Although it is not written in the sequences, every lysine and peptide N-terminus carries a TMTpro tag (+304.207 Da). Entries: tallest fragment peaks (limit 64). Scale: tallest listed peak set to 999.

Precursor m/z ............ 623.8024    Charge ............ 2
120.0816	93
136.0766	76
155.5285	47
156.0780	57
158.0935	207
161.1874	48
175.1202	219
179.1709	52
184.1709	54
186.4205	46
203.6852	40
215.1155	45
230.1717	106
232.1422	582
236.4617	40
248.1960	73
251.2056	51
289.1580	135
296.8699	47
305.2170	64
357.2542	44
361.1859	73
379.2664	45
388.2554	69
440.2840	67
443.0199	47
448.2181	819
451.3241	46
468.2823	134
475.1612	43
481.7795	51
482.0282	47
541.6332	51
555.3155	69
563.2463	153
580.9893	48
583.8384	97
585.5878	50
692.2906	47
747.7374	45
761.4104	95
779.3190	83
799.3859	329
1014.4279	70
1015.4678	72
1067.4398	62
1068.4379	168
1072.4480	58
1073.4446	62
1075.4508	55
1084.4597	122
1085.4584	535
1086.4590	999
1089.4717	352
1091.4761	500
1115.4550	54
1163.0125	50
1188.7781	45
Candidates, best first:
1) YSEDSEGR [99%]
PTMs: only the fixed ones | Elemental formula: C45[13C]7H80N12[15N]2O21 | Matched intensity: 39% | Protein match: Inward rectifier potassium channel 16 (Kcnj16, Q9Z307) | Precursor neutral mass: 1245.590 Da
Matched peaks:
* 448.2181 = y4
* 232.1422 = y2
* 799.3859 = b4
* 175.1202 = y1
* 158.0935 = y1-17
* 563.2463 = y5
* 468.2823 = b1
* 779.3190 = y7
* 136.0766 = imm. Y
* 361.1859 = y3
* 1015.4678 = b6
* 555.3155 = b2
* 440.2840 = a1
* 305.2170 = cleaved tag
* 692.2906 = y6
* 215.1155 = y2-17

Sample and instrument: Sampled organism(s): Mus musculus. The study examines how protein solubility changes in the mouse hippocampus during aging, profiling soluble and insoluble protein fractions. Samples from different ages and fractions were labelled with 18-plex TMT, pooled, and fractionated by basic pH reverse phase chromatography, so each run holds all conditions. Hippocampal tissue fractions run on short gels, in-gel trypsin digestion, TMT18-plex labelling, pooled, basic pH RP fractionation, nano C18 90 min gradient LC-MS/MS on Orbitrap Exploris 480, data-dependent HCD. The sample: run type: fraction series; material: hippocampus; fraction: 10. Digestion enzyme: trypsin. MS2 spectra: HCD, acquired on Orbitrap Exploris 480.